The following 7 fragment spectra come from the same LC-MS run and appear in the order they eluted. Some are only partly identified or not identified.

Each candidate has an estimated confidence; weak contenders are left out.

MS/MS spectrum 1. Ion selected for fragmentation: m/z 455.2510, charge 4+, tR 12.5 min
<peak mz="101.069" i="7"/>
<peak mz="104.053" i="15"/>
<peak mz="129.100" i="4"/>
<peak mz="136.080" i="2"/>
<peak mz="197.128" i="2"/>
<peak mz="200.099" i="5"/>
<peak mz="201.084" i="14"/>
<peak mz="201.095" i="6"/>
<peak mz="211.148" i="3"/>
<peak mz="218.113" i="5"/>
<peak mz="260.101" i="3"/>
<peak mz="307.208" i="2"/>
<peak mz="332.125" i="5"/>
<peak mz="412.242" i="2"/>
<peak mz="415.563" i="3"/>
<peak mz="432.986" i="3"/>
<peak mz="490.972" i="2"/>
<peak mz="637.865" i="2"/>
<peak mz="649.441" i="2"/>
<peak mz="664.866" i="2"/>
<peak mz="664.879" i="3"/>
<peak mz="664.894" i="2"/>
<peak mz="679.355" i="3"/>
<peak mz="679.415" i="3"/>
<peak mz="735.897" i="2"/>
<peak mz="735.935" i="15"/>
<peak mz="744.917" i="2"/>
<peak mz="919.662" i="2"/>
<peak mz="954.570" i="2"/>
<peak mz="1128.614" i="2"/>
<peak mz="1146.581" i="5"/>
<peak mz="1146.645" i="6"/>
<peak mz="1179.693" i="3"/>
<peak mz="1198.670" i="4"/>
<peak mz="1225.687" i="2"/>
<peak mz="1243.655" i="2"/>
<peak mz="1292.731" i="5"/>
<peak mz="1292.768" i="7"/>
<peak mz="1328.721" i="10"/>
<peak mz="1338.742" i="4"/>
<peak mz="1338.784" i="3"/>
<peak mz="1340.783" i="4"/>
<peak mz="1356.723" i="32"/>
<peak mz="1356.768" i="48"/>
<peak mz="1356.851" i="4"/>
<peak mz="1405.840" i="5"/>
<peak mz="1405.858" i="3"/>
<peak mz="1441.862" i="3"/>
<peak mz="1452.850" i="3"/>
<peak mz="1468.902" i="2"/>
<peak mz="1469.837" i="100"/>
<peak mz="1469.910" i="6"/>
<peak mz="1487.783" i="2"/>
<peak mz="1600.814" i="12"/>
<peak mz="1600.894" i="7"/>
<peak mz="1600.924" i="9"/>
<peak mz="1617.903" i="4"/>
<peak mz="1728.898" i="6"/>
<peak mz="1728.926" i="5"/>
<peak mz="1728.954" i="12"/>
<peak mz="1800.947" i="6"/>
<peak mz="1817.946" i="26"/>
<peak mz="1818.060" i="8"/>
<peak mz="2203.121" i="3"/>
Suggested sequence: KPVSKMRM[Oxidation]ATPLLMQA
Conf.: uncertain
Runners-up: KPVSKM[Oxidation]RMATPLLMQA (uncertain)
The site of the modification is ambiguous.
Fragment matches, taking the likeliest candidate: 104.053 (imm M) | 197.128 (int. PV) | 201.084 (y2-NH3) | 218.113 (y2) | 307.208 (b3-H2O) | 332.125 (y3-NH3) | 1128.614 (b10-H2O) | 1243.655 (b11) | 1338.742 (b12-H2O) | 1356.768 (b12) | 1405.840 (b13-CH4SO) | 1469.837 (b13) | 1600.894 (b14) | 1728.926 (b15)

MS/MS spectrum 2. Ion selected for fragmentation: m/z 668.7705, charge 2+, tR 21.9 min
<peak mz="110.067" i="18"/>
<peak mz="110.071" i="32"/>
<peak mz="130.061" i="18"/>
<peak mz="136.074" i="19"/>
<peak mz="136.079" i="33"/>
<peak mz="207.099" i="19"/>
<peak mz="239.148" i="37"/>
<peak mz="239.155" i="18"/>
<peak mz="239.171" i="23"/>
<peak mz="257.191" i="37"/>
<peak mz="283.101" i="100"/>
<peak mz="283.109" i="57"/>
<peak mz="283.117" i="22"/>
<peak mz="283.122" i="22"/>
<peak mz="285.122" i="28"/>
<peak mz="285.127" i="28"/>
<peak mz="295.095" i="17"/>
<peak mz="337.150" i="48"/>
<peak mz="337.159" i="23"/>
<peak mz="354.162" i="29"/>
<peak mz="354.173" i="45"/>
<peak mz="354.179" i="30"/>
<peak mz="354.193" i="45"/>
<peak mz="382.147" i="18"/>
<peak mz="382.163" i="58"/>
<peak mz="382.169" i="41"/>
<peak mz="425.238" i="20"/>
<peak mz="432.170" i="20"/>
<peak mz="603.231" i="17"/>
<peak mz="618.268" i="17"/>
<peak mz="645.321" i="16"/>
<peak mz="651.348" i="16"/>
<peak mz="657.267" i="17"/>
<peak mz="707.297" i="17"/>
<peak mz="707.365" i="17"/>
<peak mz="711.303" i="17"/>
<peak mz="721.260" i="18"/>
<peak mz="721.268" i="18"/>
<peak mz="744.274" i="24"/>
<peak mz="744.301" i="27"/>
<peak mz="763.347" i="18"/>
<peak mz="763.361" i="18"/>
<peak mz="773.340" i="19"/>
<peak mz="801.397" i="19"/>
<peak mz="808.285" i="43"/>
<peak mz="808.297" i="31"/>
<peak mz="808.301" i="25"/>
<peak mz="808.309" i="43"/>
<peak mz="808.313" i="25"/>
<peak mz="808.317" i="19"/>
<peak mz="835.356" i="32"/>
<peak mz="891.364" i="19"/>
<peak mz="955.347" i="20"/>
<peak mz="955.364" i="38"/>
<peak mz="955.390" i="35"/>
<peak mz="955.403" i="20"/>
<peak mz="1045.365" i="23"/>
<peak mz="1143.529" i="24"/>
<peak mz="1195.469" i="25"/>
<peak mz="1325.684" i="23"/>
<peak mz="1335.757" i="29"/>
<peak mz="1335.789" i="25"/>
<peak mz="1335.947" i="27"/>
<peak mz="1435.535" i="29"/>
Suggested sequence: [Gln->pyro-Glu]-QGNVFSCSVM[Oxidation]HE
Conf.: probable
Fragment matches: 110.071 (imm H) | 283.101 (b3) | 285.122 (y2) | 354.179 (a4) | 382.169 (b4) | 657.267 (y6-CH4SO) | 721.268 (y6) | 744.301 (y7-CH4SO) | 808.297 (y7) | 891.364 (y8-CH4SO) | 955.364 (y8)

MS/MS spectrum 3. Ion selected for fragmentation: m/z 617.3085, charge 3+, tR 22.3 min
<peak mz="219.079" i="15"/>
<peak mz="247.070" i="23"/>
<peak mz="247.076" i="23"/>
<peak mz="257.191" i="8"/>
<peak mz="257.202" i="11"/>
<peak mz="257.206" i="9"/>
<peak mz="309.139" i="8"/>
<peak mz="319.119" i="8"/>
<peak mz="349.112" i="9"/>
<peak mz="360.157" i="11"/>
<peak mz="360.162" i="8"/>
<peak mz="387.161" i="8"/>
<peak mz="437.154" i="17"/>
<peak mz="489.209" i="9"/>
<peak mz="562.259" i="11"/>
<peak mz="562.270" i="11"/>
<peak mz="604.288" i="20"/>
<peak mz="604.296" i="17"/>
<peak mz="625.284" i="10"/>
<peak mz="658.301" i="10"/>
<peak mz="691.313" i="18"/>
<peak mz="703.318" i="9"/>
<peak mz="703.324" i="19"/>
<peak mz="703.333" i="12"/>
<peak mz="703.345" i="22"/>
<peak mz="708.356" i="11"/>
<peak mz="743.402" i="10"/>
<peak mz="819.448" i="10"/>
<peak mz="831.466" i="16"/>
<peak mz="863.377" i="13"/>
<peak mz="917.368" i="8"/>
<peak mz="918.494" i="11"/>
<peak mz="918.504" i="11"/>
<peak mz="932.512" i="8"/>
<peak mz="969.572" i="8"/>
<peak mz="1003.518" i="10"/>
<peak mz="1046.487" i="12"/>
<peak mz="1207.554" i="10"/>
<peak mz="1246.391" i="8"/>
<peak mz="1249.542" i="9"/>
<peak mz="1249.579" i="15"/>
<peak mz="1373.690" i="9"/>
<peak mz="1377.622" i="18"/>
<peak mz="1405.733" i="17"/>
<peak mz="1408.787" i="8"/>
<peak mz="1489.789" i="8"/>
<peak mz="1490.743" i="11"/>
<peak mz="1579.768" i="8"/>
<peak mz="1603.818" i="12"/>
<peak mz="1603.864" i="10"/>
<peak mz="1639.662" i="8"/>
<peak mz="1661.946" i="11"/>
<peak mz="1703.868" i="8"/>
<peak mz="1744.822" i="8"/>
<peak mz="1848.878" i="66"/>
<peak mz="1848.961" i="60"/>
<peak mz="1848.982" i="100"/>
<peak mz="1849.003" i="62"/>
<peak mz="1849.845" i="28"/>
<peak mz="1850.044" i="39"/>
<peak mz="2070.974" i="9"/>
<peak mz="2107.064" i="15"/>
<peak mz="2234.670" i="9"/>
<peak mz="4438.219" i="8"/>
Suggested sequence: DMLIKAATSDLEHYDK
Conf.: probable
Fragment matches: 219.079 (a2) | 247.076 (b2) | 360.157 (b3) | 562.259 (y4) | 625.284 (y11++) | 691.313 (y5) | 743.402 (b7) | 1249.579 (y11) | 1490.743 (y13) | 1603.818 (y14)

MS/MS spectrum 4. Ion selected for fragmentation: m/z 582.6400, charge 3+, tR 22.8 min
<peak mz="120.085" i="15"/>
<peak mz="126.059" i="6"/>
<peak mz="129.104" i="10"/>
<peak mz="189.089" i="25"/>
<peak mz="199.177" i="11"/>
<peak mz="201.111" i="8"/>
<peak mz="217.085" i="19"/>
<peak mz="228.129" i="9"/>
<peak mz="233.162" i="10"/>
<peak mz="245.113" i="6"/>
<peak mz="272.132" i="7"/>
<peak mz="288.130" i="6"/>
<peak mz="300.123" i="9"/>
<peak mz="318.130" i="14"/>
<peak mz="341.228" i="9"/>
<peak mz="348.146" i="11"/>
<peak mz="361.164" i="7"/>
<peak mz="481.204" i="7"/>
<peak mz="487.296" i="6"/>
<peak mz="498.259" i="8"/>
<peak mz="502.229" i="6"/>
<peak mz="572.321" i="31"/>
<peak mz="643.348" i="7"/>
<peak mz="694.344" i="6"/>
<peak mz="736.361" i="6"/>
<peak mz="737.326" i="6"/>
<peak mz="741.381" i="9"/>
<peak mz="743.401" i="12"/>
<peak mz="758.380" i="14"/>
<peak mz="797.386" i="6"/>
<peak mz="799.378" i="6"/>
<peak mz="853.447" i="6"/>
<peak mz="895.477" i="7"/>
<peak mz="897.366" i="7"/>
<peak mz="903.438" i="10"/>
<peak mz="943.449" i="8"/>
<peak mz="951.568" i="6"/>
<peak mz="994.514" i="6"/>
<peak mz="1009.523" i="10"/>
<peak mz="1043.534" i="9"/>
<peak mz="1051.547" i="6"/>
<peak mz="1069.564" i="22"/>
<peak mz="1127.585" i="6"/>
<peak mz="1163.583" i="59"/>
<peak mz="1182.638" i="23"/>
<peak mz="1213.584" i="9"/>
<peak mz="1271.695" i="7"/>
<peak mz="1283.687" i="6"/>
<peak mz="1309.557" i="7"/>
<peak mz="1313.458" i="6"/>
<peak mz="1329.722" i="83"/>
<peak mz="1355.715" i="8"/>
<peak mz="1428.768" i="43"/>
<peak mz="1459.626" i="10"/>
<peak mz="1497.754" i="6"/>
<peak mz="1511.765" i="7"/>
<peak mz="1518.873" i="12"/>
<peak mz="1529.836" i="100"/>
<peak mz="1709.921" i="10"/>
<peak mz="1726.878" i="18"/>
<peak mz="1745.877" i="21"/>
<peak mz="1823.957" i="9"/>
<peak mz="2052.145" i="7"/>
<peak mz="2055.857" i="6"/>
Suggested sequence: SETVFLPREDHLFR
Conf.: probable
Fragment matches: 189.089 (a2) | 217.085 (b2) | 300.123 (b3-H2O) | 318.130 (b3) | 572.321 (y4) | 799.378 (y6-NH3) | 1051.547 (y8-H2O) | 1069.564 (y8) | 1182.638 (y9) | 1329.722 (y10) | 1428.768 (y11) | 1529.836 (y12)

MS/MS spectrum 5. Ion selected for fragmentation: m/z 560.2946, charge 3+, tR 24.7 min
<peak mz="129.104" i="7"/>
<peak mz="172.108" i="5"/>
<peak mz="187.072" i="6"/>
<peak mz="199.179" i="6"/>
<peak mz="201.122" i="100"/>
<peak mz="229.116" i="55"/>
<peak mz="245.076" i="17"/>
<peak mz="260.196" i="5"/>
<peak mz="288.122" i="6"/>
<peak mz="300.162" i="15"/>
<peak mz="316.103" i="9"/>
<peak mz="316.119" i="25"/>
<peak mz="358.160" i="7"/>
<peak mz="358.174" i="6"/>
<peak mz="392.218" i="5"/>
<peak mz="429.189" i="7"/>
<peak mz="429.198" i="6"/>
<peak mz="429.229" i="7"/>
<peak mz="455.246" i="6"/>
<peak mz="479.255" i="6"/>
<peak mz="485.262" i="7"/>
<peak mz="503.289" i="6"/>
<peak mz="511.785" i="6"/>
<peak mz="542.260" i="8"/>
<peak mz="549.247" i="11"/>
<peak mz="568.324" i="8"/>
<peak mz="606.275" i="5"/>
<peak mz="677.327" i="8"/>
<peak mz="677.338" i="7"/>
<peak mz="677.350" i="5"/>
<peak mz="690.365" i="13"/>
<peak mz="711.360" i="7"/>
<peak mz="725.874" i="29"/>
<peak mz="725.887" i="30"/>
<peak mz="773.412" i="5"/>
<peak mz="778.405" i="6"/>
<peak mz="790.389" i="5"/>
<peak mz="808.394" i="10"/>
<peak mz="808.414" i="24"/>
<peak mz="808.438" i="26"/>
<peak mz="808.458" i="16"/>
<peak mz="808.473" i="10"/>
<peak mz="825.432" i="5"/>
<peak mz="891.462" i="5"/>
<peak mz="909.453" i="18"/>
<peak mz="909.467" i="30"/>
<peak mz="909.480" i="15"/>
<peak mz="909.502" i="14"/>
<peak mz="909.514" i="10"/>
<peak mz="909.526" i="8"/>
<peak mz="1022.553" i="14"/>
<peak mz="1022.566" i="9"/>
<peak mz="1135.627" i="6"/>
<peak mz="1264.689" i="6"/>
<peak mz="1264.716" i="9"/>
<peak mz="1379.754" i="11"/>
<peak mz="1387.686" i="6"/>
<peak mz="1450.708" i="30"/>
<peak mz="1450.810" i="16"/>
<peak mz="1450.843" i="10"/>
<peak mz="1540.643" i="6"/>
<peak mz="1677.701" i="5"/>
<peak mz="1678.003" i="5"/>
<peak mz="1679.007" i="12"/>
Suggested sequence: DLADELITPQGHEKL
Conf.: secure
Fragment matches: 201.122 (a2) | 229.116 (b2) | 260.196 (y2) | 358.160 (int. DEL) | 429.198 (int. LADE) | 455.246 (y8++) | 511.785 (y9++) | 568.324 (y10++) | 677.338 (int. PQGHEK) | 690.365 (y12++) | 725.874 (y13++) | 773.412 (y14-H2O++) | 808.438 (y7) | 891.462 (y8-H2O) | 909.480 (y8) | 1022.566 (y9) | 1135.627 (y10) | 1264.689 (y11)

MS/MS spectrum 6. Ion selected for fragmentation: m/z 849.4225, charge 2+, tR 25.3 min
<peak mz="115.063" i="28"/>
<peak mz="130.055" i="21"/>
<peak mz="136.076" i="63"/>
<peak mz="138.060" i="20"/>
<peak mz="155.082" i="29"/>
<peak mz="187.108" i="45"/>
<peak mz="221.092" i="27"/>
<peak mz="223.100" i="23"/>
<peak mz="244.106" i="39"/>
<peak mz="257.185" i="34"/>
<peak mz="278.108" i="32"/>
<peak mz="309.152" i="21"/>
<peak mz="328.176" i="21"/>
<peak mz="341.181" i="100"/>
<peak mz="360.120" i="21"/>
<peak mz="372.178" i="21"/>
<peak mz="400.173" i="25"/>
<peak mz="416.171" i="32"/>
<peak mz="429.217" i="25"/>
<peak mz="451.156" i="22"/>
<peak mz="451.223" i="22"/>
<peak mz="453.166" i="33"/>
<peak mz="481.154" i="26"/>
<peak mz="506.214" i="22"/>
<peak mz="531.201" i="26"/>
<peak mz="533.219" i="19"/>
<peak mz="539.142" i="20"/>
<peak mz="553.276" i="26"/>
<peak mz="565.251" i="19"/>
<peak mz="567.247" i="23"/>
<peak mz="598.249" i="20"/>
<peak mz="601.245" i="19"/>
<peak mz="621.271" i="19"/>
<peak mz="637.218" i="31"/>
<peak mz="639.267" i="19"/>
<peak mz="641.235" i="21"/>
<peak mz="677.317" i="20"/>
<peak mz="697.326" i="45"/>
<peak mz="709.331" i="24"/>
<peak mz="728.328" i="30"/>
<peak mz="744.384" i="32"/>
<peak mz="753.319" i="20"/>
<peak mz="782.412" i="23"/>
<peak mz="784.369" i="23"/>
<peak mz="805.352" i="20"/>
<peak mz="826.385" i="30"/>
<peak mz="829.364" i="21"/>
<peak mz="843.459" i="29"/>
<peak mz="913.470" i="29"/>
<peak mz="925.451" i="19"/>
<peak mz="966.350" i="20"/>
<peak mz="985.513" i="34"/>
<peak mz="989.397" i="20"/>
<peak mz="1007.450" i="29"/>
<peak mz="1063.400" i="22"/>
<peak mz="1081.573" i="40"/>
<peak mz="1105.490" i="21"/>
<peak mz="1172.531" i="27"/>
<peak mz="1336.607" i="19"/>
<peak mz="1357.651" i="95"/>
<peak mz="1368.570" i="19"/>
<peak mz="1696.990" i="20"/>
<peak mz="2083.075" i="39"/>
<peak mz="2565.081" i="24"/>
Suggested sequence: MKLNWAVAAGAEDPGPA
Conf.: probable
Fragment matches: 187.108 (y2) | 341.181 (y4) | 567.247 (y6-H2O) | 744.384 (b6) | 843.459 (b7) | 985.513 (b9) | 1357.651 (b13)

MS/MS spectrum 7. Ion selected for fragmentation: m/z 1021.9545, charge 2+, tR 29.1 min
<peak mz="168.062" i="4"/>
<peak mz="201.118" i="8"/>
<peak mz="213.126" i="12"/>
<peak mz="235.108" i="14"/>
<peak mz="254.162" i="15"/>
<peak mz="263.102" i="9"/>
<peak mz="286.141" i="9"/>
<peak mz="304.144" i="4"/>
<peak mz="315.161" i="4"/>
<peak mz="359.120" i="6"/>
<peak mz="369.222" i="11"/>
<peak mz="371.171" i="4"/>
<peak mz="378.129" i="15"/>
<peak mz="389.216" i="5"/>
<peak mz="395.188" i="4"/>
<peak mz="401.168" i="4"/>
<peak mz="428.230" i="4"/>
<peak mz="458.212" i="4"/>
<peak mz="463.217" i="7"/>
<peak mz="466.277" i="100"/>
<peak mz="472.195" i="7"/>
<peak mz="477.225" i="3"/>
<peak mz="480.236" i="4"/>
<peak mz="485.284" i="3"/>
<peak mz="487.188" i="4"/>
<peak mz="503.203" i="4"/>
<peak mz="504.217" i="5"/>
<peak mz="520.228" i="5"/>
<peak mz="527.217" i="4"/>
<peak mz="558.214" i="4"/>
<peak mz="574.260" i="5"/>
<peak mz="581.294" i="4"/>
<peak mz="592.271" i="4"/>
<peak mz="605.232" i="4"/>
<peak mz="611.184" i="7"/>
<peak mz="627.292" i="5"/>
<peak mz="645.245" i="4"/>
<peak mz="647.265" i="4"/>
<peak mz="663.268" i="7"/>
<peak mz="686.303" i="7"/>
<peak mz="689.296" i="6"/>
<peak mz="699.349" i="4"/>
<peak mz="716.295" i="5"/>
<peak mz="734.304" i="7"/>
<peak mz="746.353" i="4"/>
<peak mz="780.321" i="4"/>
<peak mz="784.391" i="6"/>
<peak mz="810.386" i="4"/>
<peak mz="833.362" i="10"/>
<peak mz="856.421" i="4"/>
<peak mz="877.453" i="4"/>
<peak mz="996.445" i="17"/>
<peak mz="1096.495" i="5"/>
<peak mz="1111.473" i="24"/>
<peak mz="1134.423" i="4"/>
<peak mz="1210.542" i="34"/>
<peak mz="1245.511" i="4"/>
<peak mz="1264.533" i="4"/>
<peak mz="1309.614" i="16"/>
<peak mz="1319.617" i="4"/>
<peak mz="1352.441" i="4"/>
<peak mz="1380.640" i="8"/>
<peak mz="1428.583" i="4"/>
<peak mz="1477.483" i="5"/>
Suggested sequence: DFDLGDAVVDGENDDPRPP
Conf.: secure
Fragment matches: 213.126 (y2) | 235.108 (a2) | 254.162 (int. PR) | 263.102 (b2) | 286.141 (int. DLG) | 359.120 (int. END) | 369.222 (y3) | 378.129 (b3) | 401.168 (int. DLGD) | 466.277 (y4) | 581.294 (y5) | 645.245 (b6-H2O) | 663.268 (b6) | 716.295 (b7-H2O) | 734.304 (b7) | 810.386 (y7) | 833.362 (b8) | 996.445 (y9) | 1111.473 (y10) | 1210.542 (y11) | 1309.614 (y12) | 1380.640 (y13)

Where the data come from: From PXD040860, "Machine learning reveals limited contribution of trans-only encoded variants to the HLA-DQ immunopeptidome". The analysed material came from Homo sapiens. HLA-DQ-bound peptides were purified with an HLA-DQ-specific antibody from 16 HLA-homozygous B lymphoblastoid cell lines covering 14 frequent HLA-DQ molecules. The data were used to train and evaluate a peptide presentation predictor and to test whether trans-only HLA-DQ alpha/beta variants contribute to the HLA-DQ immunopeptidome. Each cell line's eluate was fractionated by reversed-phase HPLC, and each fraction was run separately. Experimental condition: run type: fraction series; strain: IHW09031; material: HLA-homozygous B lymphoblastoid cells; medium: RPMI with 15% fetal bovine serum and sodium pyruvate; extract: HLA-DQ-bound peptides (SPVL3 antibody affinity eluate); fraction: RP-HPLC fraction 22. Protease: none. The data come from TripleTOF 5600.